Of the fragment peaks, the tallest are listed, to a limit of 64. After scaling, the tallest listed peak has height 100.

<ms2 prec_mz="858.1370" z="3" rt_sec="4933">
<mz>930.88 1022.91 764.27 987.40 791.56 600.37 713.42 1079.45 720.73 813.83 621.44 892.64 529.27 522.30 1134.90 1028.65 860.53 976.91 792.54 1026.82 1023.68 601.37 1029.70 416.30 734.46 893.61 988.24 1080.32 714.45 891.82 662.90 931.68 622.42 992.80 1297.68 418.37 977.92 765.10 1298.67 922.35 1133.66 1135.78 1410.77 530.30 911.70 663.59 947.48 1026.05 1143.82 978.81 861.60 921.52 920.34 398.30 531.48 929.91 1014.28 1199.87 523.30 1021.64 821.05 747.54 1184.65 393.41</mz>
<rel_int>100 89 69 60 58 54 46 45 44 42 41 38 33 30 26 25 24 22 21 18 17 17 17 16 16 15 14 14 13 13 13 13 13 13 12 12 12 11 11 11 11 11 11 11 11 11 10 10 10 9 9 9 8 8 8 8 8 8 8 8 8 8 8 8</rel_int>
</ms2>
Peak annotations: 393.41: y3+, 398.30: b4-H2O+, 416.30: b4+, 522.30: y4+, 523.30: y4+ isotope, 529.27: b5+, 530.30: b5+ isotope, 600.37: b6+, 601.37: b6+ isotope, 621.44: y5+, 622.42: y5+ isotope, 713.42: b7+, 714.45: b7+ isotope, 720.73: y10++, 734.46: y6+, 764.27: y11++, 791.56: y7+, 792.54: y7+ isotope, 813.83: y12++, 860.53: b8+, 861.60: b8+ isotope, 891.82: b14++, 892.64: y8+, 893.61: y8+ isotope, 920.34: b15++, 930.88: y14++, 947.48: b9+, 976.91: b16++, 987.40: y15++, 1022.91: y16++, 1026.05: b17++, 1028.65: b10-H2O+, 1029.70: b10-H2O+ isotope, 1079.45: y17++, 1133.66: b11+, 1199.87: b20++
Peptide: [+42.0106]-ASSQLALFSVSDK[+304.2054]TGLVEFAR (prob. 99%)
Calculated monoisotopic mass: 2571.3851 Da; Share of listed intensity explained: 76%; Backbone bonds with an ion: 15 of 20; Order not shown by the fragments: A1-Q4, D12-K13, F19-A20

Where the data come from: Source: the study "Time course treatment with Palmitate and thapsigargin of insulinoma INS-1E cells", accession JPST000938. The sample was taken from Rattus rattus. Sample conditions: material: INS-1E insulinoma cells; strain: INS-1E. The digestion used trypsin. How were the spectra acquired? On LTQ Orbitrap Velos, using CID. Fragments were measured at unit resolution, so match them within 0.5 m/z.